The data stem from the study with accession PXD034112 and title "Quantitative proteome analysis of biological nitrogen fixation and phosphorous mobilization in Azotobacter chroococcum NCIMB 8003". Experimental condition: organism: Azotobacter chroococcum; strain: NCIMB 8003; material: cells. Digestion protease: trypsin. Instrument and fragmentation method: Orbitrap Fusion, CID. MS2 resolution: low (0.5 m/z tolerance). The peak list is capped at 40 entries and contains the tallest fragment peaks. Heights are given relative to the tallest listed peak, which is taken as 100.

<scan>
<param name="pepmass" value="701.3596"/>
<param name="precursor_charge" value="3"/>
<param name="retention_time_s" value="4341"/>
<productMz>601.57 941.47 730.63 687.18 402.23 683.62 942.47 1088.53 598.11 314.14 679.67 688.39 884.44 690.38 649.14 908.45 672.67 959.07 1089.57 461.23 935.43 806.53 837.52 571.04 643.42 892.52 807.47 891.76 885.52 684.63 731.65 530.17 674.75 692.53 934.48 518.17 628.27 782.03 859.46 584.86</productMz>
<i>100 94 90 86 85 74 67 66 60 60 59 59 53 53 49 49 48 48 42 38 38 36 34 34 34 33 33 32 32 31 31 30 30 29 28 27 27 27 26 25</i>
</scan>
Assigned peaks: y4 at 402.23 | y5 +Q at 530.17 | y6 +L at 643.42 | y7 +Y at 806.53 | y8 +Q at 934.48 | y10 2+ +PY at 598.11 | y12 2+ +GN at 683.62 | b8 at 908.45 | b10 2+ +PY at 584.86 | b11 2+ +Q at 649.14 | b12 2+ +Y at 730.63
First choice: LPQDPWGNPYQYLQPGTK (confidence 90%)
Mods: none; Chemical formula: C98H140N24O28; Precursor mass error: +14.3 ppm; Cleavages seen: 7 of 17; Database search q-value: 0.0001; Observed mass: 2101.057 Da; Order taken from the database: L1-W6, G7-N8, P9-Y10, P15-K18